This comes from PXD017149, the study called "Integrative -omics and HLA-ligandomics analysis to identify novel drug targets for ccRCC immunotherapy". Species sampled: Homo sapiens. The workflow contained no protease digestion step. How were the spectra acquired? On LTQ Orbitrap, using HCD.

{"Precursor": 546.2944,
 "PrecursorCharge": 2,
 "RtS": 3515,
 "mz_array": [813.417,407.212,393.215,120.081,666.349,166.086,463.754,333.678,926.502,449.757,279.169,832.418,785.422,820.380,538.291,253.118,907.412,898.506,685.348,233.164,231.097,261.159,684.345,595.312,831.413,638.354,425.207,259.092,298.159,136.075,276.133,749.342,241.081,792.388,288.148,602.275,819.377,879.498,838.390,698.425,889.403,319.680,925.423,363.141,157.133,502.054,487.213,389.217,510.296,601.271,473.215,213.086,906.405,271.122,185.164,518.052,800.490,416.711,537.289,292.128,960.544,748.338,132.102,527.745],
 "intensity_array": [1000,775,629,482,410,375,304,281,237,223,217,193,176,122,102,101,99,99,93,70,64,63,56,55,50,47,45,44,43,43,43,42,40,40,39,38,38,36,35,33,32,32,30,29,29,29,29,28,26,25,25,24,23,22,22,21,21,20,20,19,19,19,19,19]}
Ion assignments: Imm-F = 120.081 | y1 = 166.086 | y2-18 = 261.159 | b2-17 = 271.122 | internal GAF = 276.133 | y2 = 279.169 | b2 = 288.148 | b5^2 = 298.159 | b6^2 = 333.678 | internal LGAF = 389.217 | b7^2 = 407.212 | b3 = 425.207 | b8^2 = 463.754 | a4 = 510.296 | parent-18^2 = 537.289 | b4 = 538.291 | b5 = 595.312 | a6 = 638.354 | b6 = 666.349 | a7 = 785.422 | b7 = 813.417 | a8 = 898.506 | b8 = 926.502 | y8 = 960.544
Likeliest peptide: MRHLGAFLF (prob. 99%)
Mods: none; Chemical formula: C52H78N14O10S; Theoretical neutral mass: 1090.5746 Da; Precursor error: -0.3 ppm; Matched intensity: 66%; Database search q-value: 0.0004; Protein match: Transcobalamin-2 (TCN2, P20062); Species: Homo sapiens; Measured neutral mass: 1090.574 Da; Order not shown by the fragments: none